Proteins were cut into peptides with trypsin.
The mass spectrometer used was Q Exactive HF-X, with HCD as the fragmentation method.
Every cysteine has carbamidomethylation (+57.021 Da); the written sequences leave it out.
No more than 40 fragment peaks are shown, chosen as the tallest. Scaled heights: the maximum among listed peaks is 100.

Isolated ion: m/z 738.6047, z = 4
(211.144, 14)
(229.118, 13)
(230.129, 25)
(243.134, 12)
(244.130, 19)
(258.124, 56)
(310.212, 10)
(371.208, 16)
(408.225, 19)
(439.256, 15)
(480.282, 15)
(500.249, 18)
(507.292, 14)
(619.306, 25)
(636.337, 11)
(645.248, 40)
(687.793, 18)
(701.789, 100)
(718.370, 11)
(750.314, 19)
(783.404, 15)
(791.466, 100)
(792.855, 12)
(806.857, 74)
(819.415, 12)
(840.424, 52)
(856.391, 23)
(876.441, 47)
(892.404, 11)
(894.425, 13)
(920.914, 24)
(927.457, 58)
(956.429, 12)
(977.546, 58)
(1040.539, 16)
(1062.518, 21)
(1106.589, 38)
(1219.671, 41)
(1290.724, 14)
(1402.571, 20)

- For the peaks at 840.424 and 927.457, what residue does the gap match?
  Peak-to-peak difference 87.033; matches serine (S), residue mass 87.032.

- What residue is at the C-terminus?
  K, that is, lysine.

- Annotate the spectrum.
  408.225 y3, 507.292 y4, 636.337 y5, 783.404 y6, 840.424 y7, 927.457 y8, 1040.539 y9, 894.425 y23+++, 645.248 b10++, 1402.571 b11, 701.789 b11++, 750.314 b12++, 806.857 b13++, 856.391 b14++, 920.914 b15++, 956.429 b16++, 619.306 y5-NH3, 718.370 y13-NH3++, 211.144 int IP, 229.118 int DL, 243.134 int EI, 310.212 int PLV, 439.256 int PLVE

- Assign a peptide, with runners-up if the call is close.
  - RNDDLHM(ox)DM(ox)EIPLVEALSGFEVNFK - 0.99
Likely also present: WALEWPTIGLYK, charge 2, m/z 738.90; its peaks: 258.124 b2, 371.208 b3, 480.282 y4, 500.249 b4, 791.466 y7, 977.546 y8, 1106.589 y9, 1219.671 y10